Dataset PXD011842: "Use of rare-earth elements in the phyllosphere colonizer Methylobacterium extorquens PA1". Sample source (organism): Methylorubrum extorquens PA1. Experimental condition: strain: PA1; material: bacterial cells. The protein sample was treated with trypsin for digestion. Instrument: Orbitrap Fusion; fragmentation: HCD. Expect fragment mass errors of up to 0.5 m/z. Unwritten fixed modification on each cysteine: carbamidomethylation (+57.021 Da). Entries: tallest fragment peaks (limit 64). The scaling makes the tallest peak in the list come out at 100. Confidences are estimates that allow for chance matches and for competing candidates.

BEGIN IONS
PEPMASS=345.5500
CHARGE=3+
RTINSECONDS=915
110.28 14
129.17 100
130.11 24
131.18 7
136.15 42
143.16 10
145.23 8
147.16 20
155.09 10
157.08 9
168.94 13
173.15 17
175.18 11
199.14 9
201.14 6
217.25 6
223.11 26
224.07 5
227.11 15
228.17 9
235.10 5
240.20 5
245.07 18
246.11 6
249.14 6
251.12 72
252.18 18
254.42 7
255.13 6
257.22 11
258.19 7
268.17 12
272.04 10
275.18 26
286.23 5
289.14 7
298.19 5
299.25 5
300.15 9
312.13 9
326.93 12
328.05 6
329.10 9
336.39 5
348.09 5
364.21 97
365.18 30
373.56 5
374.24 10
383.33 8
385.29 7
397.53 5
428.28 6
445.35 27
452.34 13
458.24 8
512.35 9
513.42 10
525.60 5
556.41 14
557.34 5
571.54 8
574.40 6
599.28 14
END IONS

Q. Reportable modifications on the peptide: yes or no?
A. The answer is no.

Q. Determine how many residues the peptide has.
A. Length: 9 residues.

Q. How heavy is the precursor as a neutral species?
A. 1033.628 Da, i.e. (m/z − 1.00728) × 3.

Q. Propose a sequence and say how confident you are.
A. HLIPEAVKK
Estimated probability: 99%
Other candidates: nothing close

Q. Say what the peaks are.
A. y1-18 = 129.17 | y1 = 147.16 | a2 or y4^2 = 223.11 | b2 = 251.12 | y2-18 = 257.22 | y2 = 275.18 | b3 = 364.21 | b3 iso1 = 365.18 | y3 = 374.24 | y4 = 445.35 | y5 = 574.40

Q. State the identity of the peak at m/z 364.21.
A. m/z 364.21: b3, the first 3 residues (HLI), charge 1+.

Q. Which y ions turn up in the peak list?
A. y1, y2, y3, y4 and y5.

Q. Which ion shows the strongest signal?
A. The signal at m/z 129.17 corresponds to y1-18, namely the last residue (K), charge 1+ after loss of water.